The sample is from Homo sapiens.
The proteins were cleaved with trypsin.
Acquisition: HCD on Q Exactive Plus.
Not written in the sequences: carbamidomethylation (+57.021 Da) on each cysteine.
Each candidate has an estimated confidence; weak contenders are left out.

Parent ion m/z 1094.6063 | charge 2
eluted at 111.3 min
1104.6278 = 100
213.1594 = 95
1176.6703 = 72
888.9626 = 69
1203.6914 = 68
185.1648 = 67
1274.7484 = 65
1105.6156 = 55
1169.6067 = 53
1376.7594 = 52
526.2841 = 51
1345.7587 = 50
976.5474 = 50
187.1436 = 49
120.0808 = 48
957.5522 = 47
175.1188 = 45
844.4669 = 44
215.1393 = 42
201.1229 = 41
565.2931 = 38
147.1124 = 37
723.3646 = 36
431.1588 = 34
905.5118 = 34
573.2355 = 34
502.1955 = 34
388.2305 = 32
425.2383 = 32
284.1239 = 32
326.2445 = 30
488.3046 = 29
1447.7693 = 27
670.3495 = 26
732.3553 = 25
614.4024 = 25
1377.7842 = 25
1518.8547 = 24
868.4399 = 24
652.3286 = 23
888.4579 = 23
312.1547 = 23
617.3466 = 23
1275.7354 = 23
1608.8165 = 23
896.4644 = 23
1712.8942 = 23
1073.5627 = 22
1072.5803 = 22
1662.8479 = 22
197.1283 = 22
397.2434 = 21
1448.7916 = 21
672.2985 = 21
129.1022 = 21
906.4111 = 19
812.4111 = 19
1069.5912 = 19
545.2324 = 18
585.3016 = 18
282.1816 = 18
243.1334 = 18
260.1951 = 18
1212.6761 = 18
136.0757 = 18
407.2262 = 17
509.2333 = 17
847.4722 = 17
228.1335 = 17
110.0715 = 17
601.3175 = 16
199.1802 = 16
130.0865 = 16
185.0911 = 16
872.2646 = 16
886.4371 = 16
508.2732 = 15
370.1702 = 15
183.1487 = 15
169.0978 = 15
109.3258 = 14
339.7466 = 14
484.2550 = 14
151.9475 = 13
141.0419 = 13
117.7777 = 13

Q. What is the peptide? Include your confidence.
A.
  LVLSPADM[Oxidation]AAVFINLEDLIK - 0.99

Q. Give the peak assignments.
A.
m/z 1104.6278: y9
m/z 213.1594: b2
m/z 1203.6914: y10
m/z 185.1648: a2
m/z 1274.7484: y11
m/z 1345.7587: y12
m/z 120.0808: imm. F
m/z 957.5522: y8
m/z 844.4669: y7
m/z 147.1124: y1
m/z 431.1588: internal-PADM[Oxidation]
m/z 502.1955: internal-PADM[Oxidation]A
m/z 284.1239: internal-PAD
m/z 326.2445: b3
m/z 488.3046: y4
m/z 888.4579: y16++
m/z 617.3466: y5
m/z 896.4644: b9-H2O
m/z 397.2434: internal-VLSP
m/z 129.1022: y1-H2O
m/z 260.1951: y2
m/z 130.0865: y1-NH3